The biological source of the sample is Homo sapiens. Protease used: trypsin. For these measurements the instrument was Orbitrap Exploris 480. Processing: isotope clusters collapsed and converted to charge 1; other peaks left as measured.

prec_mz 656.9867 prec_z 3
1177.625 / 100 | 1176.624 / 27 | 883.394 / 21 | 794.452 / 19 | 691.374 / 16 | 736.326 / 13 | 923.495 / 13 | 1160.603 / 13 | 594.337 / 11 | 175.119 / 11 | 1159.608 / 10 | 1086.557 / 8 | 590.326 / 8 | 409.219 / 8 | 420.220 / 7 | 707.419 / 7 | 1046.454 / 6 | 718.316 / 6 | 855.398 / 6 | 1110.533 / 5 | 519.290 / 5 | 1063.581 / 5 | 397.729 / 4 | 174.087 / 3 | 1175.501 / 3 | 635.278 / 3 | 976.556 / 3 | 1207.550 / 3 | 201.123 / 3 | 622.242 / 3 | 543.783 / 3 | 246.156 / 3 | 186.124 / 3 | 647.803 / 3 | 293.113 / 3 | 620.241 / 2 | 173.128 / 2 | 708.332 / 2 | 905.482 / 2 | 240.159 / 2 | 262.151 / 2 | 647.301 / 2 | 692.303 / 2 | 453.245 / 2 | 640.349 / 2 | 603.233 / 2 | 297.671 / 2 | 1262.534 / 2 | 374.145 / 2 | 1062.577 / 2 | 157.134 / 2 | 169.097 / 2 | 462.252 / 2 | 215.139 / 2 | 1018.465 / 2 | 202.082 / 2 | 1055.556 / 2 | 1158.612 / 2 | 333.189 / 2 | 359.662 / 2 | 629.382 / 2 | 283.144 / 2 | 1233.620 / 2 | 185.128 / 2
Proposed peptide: DREFSTFYESLK[+57.0215]YAR
Conf.: 90%
PTMs: carbamidomethylation on K12 | Chemical formula: C89H129N23O28 | Monoisotopic mass: 1967.9377 Da | Share of listed intensity explained: 39% | Bonds covered: 10 of 14 | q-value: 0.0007 | From protein: Serine-protein kinase ATM (ATM, Q13315) | Position in protein: 2137-2151 | Organism: Homo sapiens | Observed mass: 1967.938 Da | Order not shown by the fragments: D1-S5
Labelled peaks: y1 = 175.12 | y2 = 246.16 | y4^2+ = 297.67 | b6-H2O^2+ = 359.66 | y6^2+ = 397.73 | y3 = 409.22 | y7-H2O^2+ = 453.25 | y7^2+ = 462.25 | y8^2+ = 543.78 | y4 = 594.34 | b5 = 635.28 | y5 = 707.42 | a6 = 708.33 | b6-H2O = 718.32 | b6 = 736.33 | y6 = 794.45 | a7 = 855.40 | b7 = 883.39 | y7-H2O = 905.48 | y7 = 923.50 | a8 = 1018.47 | b8 = 1046.45 | y8 = 1086.56 | b9 = 1175.50 | y9 = 1233.62 | b10 = 1262.53